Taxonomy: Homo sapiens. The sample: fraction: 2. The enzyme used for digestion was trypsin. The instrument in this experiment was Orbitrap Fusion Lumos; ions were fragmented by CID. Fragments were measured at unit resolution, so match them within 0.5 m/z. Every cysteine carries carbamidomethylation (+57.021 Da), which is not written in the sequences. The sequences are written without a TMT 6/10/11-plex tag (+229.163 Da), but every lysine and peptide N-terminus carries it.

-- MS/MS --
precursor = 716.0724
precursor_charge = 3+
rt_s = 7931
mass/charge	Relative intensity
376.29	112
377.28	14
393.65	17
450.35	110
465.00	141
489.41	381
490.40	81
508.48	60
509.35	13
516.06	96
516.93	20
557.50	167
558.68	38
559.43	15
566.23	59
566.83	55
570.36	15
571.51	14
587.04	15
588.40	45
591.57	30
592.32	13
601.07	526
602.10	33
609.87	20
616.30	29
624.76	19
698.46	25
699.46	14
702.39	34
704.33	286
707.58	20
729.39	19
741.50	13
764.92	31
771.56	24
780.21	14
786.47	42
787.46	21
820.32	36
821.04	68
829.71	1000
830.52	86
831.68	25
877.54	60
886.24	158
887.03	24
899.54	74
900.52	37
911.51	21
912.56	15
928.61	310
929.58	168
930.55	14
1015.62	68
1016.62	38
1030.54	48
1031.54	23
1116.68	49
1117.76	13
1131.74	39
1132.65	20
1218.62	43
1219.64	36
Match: APSMLGLMTSPENVLK
How sure: 99%
Next best: none found
Modified residues: only the fixed ones; Molecular formula: C89[13C]8H166N20[15N]2O27S2; Theoretical neutral mass: 2145.1943 Da; Error: +0.5 ppm; Share of listed intensity explained: 79%; Bonds covered: 10 of 15; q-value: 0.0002
Peak assignments: 376.29 [y1], 489.41 [y2], 588.40 [y3], 702.39 [y4], 928.61 [y6], 465.00 [y6++], 1015.62 [y7], 508.48 [y7++], 1116.68 [y8], 616.30 [b4], 786.47 [b6], 899.54 [b7], 450.35 [b7++], 1030.54 [b8], 516.06 [b8++], 1131.74 [b9], 566.23 [b9++], 1218.62 [b10], 609.87 [b10++], 829.71 [b14++], 886.24 [b15++], 911.51 [y6-NH3], 557.50 [b9-H2O++], 601.07 [b10-H2O++], 377.28 [y1 iso1], 490.40 [y2 iso1], 787.46 [b6 iso1], 900.52 [b7 iso1], 912.56 [y6-NH3 iso1], 929.58 [y6 iso1], 1016.62 [y7 iso1], 1031.54 [b8 iso1], 1117.76 [y8 iso1], 1132.65 [b9 iso1], 1219.64 [b10 iso1]